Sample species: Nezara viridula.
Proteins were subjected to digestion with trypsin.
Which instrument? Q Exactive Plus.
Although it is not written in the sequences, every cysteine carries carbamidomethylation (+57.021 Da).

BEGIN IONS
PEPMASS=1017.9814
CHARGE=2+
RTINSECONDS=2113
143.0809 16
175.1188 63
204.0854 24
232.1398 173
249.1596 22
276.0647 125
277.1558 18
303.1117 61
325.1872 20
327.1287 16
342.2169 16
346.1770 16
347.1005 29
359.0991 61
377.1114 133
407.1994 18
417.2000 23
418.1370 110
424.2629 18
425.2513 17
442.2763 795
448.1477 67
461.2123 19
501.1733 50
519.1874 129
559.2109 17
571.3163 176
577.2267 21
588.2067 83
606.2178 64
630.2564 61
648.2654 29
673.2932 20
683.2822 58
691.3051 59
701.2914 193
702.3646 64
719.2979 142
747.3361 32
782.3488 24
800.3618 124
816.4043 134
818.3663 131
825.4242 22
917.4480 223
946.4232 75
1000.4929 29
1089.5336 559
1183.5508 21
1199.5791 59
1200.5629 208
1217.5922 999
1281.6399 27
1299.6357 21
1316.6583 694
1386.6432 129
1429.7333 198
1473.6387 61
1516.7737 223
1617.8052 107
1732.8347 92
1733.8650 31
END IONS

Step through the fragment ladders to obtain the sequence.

The neutral mass is 2033.948 Da for the 2+ precursor at m/z 1017.9814.

Series: y; read from: C-terminus; start: water plus a proton (19.018):
y1 175.1188: +156.1010 = R
y2 232.1398: +57.0210 = G
y4 442.2763: +210.1365 = a gap (could be L/I + P, in either order)
y5 571.3163: +129.0400 = E
y6 702.3646: +131.0483 = M
y7 816.4043: +114.0397 = N
y8 917.4480: +101.0437 = T
y10 1089.5336: +172.0856 = a gap (could be A + T, in either order)
y11 1217.5922: +128.0586 = Q
y12 1316.6583: +99.0661 = V
y13 1429.7333: +113.0750 = L/I
y14 1516.7737: +87.0404 = S
y15 1617.8052: +101.0315 = T
y16 1732.8347: +115.0295 = D
MH+ exceeds the last y ion by 302.12, corresponding to a gap, not read here

We read the b series from the N-terminus, starting from a proton (1.007):
b2 143.0809: +142.0736 = perhaps A + A
b3 303.1117: +160.0308 = C(+57.02)
b4 418.1370: +115.0253 = D
b5 519.1874: +101.0504 = T
b6 606.2178: +87.0304 = S
b7 719.2979: +113.0801 = L/I
b8 818.3663: +99.0684 = V
b9 946.4232: +128.0569 = Q

The steps fix [gap 142.0736]CDTSLVQ[gap 172.0856]TNME[gap 210.1365]GR, where a mass stands for residues that they leave open. Leu and Ile weigh the same, so both are written L.

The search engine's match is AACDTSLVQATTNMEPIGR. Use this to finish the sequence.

Gap 142.0736 -> AA (142.074)
Gap 172.0856 -> AT (172.085)
Gap 210.1365 -> PI (210.137)
Whole peptide: calculated 2033.951 Da, measured 2033.948.

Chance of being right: 99%
Fragment matches: 143.0809 [b2], 175.1188 [y1], 232.1398 [y2], 276.0647 [int. CD], 303.1117 [b3], 347.1005 [int. ACD], 359.0991 [int. CDT-H2O], 377.1114 [int. CDT], 417.2000 [int. DTSL], 418.1370 [b4], 424.2629 [y4-H2O], 425.2513 [y4-NH3], 442.2763 [y4], 448.1477 [int. ACDT], 501.1733 [b5-H2O], 519.1874 [b5], 571.3163 [y5], 588.2067 [b6-H2O], 606.2178 [b6], 691.3051 [a7], 701.2914 [b7-H2O], 702.3646 [y6], 719.2979 [b7], 800.3618 [b8-H2O], 816.4043 [y7], 818.3663 [b8], 917.4480 [y8], 946.4232 [b9], 1000.4929 [y9-H2O], 1089.5336 [y10], 1199.5791 [y11-H2O], 1200.5629 [y11-NH3], 1217.5922 [y11], 1299.6357 [y12-NH3], 1316.6583 [y12], 1429.7333 [y13], 1516.7737 [y14], 1617.8052 [y15], 1732.8347 [y16]